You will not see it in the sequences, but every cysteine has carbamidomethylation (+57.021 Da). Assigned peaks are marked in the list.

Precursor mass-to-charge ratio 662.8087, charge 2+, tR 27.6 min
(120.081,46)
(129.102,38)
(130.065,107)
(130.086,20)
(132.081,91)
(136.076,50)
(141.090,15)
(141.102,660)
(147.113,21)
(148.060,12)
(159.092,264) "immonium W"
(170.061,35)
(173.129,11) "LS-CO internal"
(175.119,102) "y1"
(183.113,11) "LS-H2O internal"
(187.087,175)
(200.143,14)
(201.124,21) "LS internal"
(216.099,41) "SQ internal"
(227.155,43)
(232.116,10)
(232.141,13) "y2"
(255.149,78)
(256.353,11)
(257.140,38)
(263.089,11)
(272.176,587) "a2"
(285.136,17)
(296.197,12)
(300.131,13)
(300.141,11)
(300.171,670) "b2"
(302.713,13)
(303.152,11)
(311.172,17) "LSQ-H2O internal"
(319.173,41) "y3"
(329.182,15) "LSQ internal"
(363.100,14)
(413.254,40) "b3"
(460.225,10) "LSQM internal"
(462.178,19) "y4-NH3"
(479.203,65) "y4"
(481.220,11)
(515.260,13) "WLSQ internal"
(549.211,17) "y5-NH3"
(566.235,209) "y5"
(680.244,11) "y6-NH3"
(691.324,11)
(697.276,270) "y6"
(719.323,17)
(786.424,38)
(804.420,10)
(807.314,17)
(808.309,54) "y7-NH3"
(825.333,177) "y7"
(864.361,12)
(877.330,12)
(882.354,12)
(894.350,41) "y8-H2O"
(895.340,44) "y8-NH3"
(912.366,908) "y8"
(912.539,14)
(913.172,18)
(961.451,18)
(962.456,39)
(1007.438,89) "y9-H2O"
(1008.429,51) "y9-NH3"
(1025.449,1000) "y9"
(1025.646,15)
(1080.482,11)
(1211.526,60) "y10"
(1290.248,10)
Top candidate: IWLSQMSCSGR
ID confidence: 0.99
Mass error: -2.7 ppm; Backbone bonds with an ion: 10 of 10; From protein: CD5 antigen-like (CD5L, O43866); Location: 201-211; Protein's organism: Homo sapiens; Neutral mass: 1323.603 Da; Specificity: one end was not made by the enzyme; Stretches of unproven order: none

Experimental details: Sampled organism(s): Homo sapiens. Sample details: material: serum; clinical group: HLA-conferred type 1 diabetes risk. Digested with trypsin. Spectra were recorded on Q Exactive HF using HCD fragmentation.